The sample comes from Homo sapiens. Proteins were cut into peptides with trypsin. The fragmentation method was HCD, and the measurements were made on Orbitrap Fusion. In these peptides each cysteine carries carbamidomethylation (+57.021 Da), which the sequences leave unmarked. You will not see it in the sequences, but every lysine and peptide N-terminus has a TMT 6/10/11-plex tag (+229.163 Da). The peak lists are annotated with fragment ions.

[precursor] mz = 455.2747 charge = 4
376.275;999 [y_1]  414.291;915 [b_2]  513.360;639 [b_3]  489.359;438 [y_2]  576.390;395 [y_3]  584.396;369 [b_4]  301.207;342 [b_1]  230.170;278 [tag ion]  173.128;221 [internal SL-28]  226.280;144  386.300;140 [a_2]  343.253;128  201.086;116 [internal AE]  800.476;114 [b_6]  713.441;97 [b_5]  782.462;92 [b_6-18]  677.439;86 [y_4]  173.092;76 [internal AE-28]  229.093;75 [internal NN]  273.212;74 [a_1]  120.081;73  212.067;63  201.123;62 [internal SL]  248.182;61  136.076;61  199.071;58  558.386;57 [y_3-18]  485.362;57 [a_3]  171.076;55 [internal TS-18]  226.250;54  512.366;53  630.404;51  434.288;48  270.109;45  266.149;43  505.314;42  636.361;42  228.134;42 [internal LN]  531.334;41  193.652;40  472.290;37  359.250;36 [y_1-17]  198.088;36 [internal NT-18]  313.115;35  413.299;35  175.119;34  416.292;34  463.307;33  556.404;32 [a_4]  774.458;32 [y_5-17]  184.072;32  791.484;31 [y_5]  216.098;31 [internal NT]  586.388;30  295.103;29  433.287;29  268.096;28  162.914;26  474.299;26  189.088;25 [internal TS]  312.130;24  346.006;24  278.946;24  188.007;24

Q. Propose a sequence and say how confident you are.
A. AIVAESLNNTSIK (prob. 0.99)

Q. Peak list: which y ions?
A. y1, y2, y3, y4 and y5.

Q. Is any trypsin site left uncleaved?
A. It has none.

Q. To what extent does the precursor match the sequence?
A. Theoretical m/z 455.2739; mass error +1.8 ppm.

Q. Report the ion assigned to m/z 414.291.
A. Peak m/z 414.291 -> b_2: the first 2 residues (AI), charge 1+.